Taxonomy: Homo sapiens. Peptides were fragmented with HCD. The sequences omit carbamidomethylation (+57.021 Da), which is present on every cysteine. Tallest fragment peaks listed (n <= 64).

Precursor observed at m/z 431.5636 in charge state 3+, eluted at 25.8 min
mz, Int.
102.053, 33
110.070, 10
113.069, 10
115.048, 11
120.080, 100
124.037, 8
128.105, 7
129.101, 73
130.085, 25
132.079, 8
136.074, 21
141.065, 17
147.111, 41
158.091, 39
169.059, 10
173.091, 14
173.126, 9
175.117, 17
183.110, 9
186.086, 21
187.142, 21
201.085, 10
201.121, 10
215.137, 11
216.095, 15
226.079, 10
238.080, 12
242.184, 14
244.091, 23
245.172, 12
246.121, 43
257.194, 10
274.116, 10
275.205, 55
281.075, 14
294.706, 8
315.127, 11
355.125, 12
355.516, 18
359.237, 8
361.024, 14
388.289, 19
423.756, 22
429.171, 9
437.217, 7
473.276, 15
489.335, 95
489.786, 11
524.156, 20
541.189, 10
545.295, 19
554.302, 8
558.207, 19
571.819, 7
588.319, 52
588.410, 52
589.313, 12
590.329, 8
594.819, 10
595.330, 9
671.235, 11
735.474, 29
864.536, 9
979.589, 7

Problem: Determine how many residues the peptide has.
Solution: It has 11 residues.

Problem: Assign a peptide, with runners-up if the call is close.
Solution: [+43.0058]-AAENEFVTLKK, 0.99

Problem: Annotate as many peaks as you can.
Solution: 120.080 imm(F), 489.335 y4, 129.101 y1-H2O, 275.205 y2, 588.410 y5, 147.111 y1, 158.091 a2, 102.053 imm(E), 735.474 y6, 130.085 y1-NH3, 244.091 internal-EN, 423.756 y7-H2O 2+, 186.086 b2, 187.142 internal-TL-CO, 388.289 y3, 545.295 y9-H2O 2+, 558.207 b5, 216.095 internal-EN-CO, 173.091 internal-AE-CO, 242.184 internal-LK, 245.172 y4 2+, 489.786 y8 2+, 315.127 b3, 115.048 b1, 215.137 internal-TL, 201.121 internal-VT, 226.079 internal-EN-H2O, 541.189 b5-NH3, 257.194 y2-H2O, 201.085 internal-AE, 429.171 b4, 173.126 internal-VT-CO, 183.110 internal-VT-H2O, 554.302 y9 2+, 359.237 y6-H2O 2+, 294.706 y5 2+

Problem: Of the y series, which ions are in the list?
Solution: y1, y2, y3, y4, y5, y6, y8 and y9.

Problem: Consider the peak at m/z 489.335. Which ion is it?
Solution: m/z 489.335 is y4: the last 4 residues (TLKK), charge 1+.

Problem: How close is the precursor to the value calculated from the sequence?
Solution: The theoretical value, m/z 431.5663, yields a relative error of -6.4 ppm.

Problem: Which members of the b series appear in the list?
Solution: b1, b2, b3, b4 and b5.